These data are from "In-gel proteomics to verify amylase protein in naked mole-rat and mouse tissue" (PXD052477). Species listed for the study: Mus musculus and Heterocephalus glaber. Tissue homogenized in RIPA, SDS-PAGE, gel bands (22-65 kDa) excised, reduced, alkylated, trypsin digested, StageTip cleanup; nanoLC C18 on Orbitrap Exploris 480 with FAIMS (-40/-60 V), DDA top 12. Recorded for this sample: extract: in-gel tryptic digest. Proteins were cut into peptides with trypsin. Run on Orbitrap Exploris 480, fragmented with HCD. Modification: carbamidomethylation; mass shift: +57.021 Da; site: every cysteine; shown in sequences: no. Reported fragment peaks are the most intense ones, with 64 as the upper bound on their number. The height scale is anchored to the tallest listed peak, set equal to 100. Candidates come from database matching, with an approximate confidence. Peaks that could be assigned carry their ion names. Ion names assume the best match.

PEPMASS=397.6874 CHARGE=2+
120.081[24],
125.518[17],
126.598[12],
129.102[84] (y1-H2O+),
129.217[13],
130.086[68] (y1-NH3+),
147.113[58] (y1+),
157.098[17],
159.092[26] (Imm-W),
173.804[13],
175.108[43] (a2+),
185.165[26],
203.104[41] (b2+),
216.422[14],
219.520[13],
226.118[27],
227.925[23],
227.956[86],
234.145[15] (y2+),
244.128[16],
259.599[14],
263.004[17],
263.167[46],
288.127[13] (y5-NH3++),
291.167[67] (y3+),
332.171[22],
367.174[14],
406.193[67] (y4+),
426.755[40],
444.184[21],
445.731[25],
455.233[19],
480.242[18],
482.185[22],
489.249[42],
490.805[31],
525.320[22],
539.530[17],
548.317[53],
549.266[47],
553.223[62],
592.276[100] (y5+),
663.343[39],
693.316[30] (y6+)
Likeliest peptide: TTWDGSK, confident, 99%
Elemental formula: C34H51N9O13
Calculated mass: 793.3606 Da
Mass error: -0.5 ppm
Matched intensity: 41%
Cleavages seen: 6 of 6
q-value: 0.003
Residues whose order the peaks leave open: none